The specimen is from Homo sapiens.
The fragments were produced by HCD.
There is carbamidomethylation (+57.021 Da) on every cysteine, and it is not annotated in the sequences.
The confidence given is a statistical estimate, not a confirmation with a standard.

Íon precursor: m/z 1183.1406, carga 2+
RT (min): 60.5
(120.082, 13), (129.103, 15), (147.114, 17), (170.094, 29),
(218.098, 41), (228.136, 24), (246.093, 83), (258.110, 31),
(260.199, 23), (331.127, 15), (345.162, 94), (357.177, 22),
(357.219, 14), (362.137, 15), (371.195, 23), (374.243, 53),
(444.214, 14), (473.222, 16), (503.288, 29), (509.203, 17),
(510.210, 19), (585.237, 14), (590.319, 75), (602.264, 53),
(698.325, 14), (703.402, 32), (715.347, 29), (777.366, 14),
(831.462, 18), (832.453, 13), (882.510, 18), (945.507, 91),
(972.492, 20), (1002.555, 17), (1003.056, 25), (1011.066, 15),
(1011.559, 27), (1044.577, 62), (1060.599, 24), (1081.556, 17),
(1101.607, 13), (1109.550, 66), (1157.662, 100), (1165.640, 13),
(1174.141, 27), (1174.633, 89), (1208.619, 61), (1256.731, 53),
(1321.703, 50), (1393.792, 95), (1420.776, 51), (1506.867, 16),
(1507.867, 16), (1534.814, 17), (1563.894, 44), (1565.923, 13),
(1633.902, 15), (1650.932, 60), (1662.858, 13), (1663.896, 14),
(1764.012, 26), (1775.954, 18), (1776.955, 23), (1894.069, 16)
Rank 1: NMVQELSGLHVLVNQLSENLK - 0.99
Mass error: +8.2 ppm; Explained intensity: 90%; Bonds covered: 19 of 20; Protein's organism: Homo sapiens; Measured neutral mass: 2364.267 Da
Ion assignments:
(120.082, 13) = ?, (129.103, 15) = y1-H2O, (147.114, 17) = y1, (170.094, 29) = ?,
(218.098, 41) = a2, (228.136, 24) = int VQ, (246.093, 83) = b2, (258.110, 31) = int QE,
(260.199, 23) = y2, (331.127, 15) = int SEN, (345.162, 94) = b3, (357.177, 22) = int VQE,
(357.219, 14) = y3-NH3, (362.137, 15) = ?, (371.195, 23) = int QEL, (374.243, 53) = y3,
(444.214, 14) = int LSEN, (473.222, 16) = b4, (503.288, 29) = y4, (509.203, 17) = ?,
(510.210, 19) = ?, (585.237, 14) = b5-NH3, (590.319, 75) = y5, (602.264, 53) = b5,
(698.325, 14) = b6-NH3, (703.402, 32) = y6, (715.347, 29) = b6, (777.366, 14) = ?,
(831.462, 18) = y7, (832.453, 13) = ?, (882.510, 18) = y16 2+, (945.507, 91) = y8,
(972.492, 20) = b9, (1002.555, 17) = y18-NH3 2+, (1003.056, 25) = y18-NH3 2+ iso1, (1011.066, 15) = y18 2+,
(1011.559, 27) = y18 2+ iso1, (1044.577, 62) = y9, (1060.599, 24) = y19 2+, (1081.556, 17) = a10,
(1101.607, 13) = ?, (1109.550, 66) = b10, (1157.662, 100) = y10, (1165.640, 13) = ?,
(1174.141, 27) = precursor-H2O 2+, (1174.633, 89) = precursor-NH3 2+, (1208.619, 61) = b11, (1256.731, 53) = y11,
(1321.703, 50) = b12, (1393.792, 95) = y12, (1420.776, 51) = b13, (1506.867, 16) = y13,
(1507.867, 16) = y13 iso1, (1534.814, 17) = b14, (1563.894, 44) = y14, (1565.923, 13) = ?,
(1633.902, 15) = y15-NH3, (1650.932, 60) = y15, (1662.858, 13) = ?, (1663.896, 14) = ?,
(1764.012, 26) = y16, (1775.954, 18) = b16, (1776.955, 23) = b16 iso1, (1894.069, 16) = ?